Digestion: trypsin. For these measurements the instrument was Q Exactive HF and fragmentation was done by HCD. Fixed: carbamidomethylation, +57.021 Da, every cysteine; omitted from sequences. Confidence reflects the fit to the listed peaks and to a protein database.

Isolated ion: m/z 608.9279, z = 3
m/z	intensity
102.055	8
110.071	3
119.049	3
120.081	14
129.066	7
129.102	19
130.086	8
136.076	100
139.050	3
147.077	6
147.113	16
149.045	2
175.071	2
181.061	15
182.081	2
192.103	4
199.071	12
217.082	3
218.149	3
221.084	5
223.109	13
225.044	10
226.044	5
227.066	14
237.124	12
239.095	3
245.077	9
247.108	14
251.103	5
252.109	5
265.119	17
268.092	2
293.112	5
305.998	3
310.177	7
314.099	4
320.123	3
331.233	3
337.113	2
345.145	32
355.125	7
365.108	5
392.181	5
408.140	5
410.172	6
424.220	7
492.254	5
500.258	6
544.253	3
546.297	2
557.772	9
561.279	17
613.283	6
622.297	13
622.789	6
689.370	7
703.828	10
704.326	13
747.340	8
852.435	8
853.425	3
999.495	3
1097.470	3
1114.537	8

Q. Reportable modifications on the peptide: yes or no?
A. No modifications to list.

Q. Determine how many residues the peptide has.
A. Residues: 14.

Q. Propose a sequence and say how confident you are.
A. EDSSYEDFYKHNYK
Match probability: 99%

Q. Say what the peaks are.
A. 147.113 [y1+]; 310.177 [y2+]; 424.220 [y3+]; 561.279 [y4+]; 689.370 [y5+]; 852.435 [y6+]; 999.495 [y7+]; 500.258 [y7++]; 1114.537 [y8+]; 557.772 [y8++]; 622.297 [y9++]; 703.828 [y10++]; 747.340 [y11++]; 245.077 [b2+]; 129.102 [y1-H2O+]; 130.086 [y1-NH3+]; 147.077 [y2-NH3++]; 544.253 [y4-NH3+]; 613.283 [y9-H2O++]; 227.066 [b2-H2O+]; 314.099 [b3-H2O+]; 102.055 [a1+]; 217.082 [a2+]; 175.071 [int. SS]; 223.109 [int. SY-CO]; 251.103 [int. SY]; 252.109 [int. HN]; 265.119 [int. YE-CO]; 293.112 [int. YE]; 408.140 [int. YED]; 110.071 [imm H]; 120.081 [imm F]; 136.076 [imm Y]; 704.326 [y10++ 13C]

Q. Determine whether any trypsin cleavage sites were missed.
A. The count is 1, after K10.

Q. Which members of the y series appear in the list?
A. y1, y2, y3, y4, y5, y6, y7, y8, y9, y10 and y11.